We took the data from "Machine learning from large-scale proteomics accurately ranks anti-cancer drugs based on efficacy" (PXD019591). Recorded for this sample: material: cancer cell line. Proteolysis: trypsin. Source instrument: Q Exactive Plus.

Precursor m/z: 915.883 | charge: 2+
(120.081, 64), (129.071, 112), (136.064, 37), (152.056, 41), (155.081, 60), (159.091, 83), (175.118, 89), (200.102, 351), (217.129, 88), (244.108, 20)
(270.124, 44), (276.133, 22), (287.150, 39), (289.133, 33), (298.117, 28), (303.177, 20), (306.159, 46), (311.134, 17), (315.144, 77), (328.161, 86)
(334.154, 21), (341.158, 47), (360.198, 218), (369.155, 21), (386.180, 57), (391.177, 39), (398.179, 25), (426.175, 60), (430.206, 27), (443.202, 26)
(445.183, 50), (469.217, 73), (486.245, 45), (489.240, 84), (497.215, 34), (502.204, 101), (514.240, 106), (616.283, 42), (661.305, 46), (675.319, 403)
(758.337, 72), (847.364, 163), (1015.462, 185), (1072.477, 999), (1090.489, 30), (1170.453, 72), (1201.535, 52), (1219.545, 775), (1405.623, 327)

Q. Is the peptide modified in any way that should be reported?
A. Yes, the following: phosphorylation on S9.

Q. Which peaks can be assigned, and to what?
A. [(1072.477, "y10-H3PO4"), (1219.545, "y11-H3PO4"), (675.319, "y5"), (200.102, "b3"), (1405.623, "y12-H3PO4"), (360.198, "y3"), (1015.462, "y9-H3PO4"), (847.364, "y7"), (514.240, "b5"), (175.118, "y1"), (328.161, "b4"), (489.240, "y4"), (159.091, "imm(W)"), (315.144, "internal QW"), (1170.453, "y10"), (120.081, "imm(F)"), (386.180, "internal AQW"), (306.159, "internal WF-CO"), (661.305, "b6"), (486.245, "a5"), (391.177, "internal WFG"), (287.150, "internal QW-CO"), (497.215, "b5-NH3"), (334.154, "internal WF"), (303.177, "y2"), (311.134, "b4-NH3")]

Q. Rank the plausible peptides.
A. GAAQWFGVS(+79.97)GDWEGQR
How sure: 0.99

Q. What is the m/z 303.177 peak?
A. The m/z 303.177 peak is y2, meaning the last 2 residues (QR), charge 1+.

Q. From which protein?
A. Inactive rhomboid protein 2 (RHBDF2, Q6PJF5), residues 121 to 136.

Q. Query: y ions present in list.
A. y1, y2, y3, y4, y5, y7 and y10.

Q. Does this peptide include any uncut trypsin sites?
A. There are none.